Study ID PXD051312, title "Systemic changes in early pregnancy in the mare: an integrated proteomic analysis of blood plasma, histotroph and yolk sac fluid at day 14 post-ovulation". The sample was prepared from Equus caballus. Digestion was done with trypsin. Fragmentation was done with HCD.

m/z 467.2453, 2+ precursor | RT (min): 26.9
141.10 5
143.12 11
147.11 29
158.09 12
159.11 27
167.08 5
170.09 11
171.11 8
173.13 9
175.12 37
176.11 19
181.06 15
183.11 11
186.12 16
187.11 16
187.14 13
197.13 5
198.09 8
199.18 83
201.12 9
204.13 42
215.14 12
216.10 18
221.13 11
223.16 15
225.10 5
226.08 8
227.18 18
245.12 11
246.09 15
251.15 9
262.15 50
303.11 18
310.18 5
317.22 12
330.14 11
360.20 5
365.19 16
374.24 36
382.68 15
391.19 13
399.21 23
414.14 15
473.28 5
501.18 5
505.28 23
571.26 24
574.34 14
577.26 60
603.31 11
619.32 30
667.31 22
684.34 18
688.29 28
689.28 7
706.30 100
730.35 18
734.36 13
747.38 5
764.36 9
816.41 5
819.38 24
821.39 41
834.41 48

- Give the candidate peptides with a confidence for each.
  VSQNMGIGK
Reliability: near certain, 99%

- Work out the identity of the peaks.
  m/z 147.11: y1
m/z 204.13: y2
m/z 317.22: y3
m/z 374.24: y4
m/z 505.28: y5
m/z 619.32: y6
m/z 747.38: y7
m/z 834.41: y8
m/z 187.11: b2
m/z 730.35: b7
m/z 186.12: y2-H2O
m/z 816.41: y8-H2O
m/z 159.11: a2
m/z 303.11: int. NMG
m/z 330.14: int. SQN

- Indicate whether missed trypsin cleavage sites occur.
  No missed sites.

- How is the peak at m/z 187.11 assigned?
  It is b2 at m/z 187.11: the first 2 residues (VS), charge 1+.

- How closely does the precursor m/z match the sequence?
  That is an error of +1.2 ppm, since the calculated m/z is 467.2448.

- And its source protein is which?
  Dihydrofolate reductase (DHFR, F6PUB9), residues 11 to 19.